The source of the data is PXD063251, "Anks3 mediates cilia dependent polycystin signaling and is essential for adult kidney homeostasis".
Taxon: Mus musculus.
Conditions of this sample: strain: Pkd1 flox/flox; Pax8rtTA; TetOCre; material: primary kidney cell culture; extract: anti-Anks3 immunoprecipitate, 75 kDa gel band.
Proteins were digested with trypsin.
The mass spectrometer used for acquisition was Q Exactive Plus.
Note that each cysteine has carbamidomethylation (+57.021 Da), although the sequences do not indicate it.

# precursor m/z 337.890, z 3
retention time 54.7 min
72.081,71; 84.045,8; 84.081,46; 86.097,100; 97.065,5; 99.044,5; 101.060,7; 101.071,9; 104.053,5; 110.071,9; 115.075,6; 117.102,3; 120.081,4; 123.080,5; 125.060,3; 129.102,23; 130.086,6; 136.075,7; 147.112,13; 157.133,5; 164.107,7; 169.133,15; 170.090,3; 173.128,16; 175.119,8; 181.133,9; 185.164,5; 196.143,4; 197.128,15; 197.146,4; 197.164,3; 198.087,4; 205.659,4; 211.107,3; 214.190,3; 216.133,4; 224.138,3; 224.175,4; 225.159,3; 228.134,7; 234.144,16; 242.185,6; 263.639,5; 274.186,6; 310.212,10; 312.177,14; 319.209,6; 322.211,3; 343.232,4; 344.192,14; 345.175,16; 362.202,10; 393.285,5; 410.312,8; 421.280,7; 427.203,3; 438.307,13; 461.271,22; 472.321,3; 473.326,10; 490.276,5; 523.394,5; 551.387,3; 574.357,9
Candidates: {"KIPVLVQSK": "99%"}
Formula: C47H86N12O12
Calculated monoisotopic mass: 1010.6488 Da
Explained intensity: 70%
Bond coverage: 6 of 8
Protein: GTP-binding protein 1 (Gtpbp1, O08582)
Location: 336-344
Protein's organism: Mus musculus
Precursor neutral mass: 1010.648 Da
Order taken from the database: K1-I2, P3-V4
Peak labels:
- y1, 147.112
- y2, 234.144
- y3, 362.202
- y4, 461.271
- y5, 574.357
- b2, 242.185
- b4, 438.307
- b5, 551.387
- y1-H2O, 129.102
- y1-NH3, 130.086
- y2-H2O, 216.133
- y3-H2O, 344.192
- y3-NH3, 345.175
- b2-H2O, 224.175
- b2-NH3, 225.159
- b3-NH3, 322.211
- b4-NH3, 421.280
- a2, 214.190
- a4, 410.312
- a5, 523.394
- int(PV-CO), 169.133
- int(PV), 197.128
- int(VQ), 228.134
- int(IPV), 310.212
- immonium V, 72.081
- immonium Q-NH3, 84.045
- immonium K-NH3, 84.081
- immonium L/I, 86.097
- immonium Q, 101.071